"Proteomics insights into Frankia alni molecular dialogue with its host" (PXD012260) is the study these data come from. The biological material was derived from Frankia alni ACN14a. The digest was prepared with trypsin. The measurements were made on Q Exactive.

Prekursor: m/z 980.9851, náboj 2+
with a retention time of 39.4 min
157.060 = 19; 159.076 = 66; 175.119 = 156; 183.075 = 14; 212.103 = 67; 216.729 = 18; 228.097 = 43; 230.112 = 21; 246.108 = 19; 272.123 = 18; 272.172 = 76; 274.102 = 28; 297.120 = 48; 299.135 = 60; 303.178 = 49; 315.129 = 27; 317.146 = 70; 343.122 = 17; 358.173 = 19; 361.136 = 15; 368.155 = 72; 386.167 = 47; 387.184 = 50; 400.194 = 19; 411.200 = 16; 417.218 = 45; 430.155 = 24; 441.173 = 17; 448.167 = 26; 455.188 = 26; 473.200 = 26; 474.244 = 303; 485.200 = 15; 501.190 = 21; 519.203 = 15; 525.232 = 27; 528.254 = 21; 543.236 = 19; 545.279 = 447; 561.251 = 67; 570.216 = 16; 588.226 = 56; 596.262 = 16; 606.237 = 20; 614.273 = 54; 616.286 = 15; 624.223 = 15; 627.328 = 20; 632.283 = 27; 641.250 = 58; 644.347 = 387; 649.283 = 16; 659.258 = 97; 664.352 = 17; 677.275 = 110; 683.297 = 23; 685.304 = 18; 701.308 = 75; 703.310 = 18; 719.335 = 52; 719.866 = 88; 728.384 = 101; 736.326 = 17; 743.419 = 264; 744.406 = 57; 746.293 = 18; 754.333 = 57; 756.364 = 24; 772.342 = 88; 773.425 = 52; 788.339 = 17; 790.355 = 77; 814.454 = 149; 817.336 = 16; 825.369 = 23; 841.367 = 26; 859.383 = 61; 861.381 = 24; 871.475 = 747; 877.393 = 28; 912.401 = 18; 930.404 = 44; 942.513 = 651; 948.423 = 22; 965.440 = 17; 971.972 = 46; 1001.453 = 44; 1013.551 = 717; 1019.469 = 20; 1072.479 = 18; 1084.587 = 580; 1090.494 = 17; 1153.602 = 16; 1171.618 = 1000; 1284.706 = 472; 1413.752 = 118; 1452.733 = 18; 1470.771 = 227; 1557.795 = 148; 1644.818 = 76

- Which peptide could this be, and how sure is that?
  ASASSSGELSAAAGAVVAGNQR
Probability correct: 0.99

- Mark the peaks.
  175.119,y1 +R
303.178,y2 +Q
417.218,y3 +N
474.244,y4 +G
545.279,y5 +A
644.347,y6 +V
743.419,y7 +V
814.454,y8 +A
871.475,y9 +G
942.513,y10 +A
1013.551,y11 +A
1084.587,y12 +A
1171.618,y13 +S
1284.706,y14 +L
1413.752,y15 +E
1470.771,y16 +G
1557.795,y17 +S
1644.818,y18 +S
159.076,b2 +AS
230.112,b3 +A
317.146,b4 +S
677.275,b8
790.355,b9 +L
877.393,b10 +S
948.423,b11 +A
1019.469,b12 +A
1090.494,b13 +A
400.194,y3-NH3
528.254,y5-NH3
627.328,y6-NH3
1153.602,y13-H2O
212.103,b3-H2O
299.135,b4-H2O
386.167,b5-H2O
473.200,b6-H2O
659.258,b8-H2O
772.342,b9-H2O
859.383,b10-H2O
930.404,b11-H2O
1001.453,b12-H2O
1072.479,b13-H2O
649.283,a8
971.972,p-H2O++
228.097,internal SAS-H2O
246.108,internal SAS
274.102,internal SGE
361.136,internal SSGE

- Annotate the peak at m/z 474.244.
  At m/z 474.244: y4, corresponding to the last 4 residues (GNQR), charge 1+.

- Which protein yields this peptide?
  Glycosyltransferase (FRAAL6265, Q0RCD7), residues 214 to 235.

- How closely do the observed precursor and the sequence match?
  The deviation from the calculated m/z of 980.9878 is -2.7 ppm.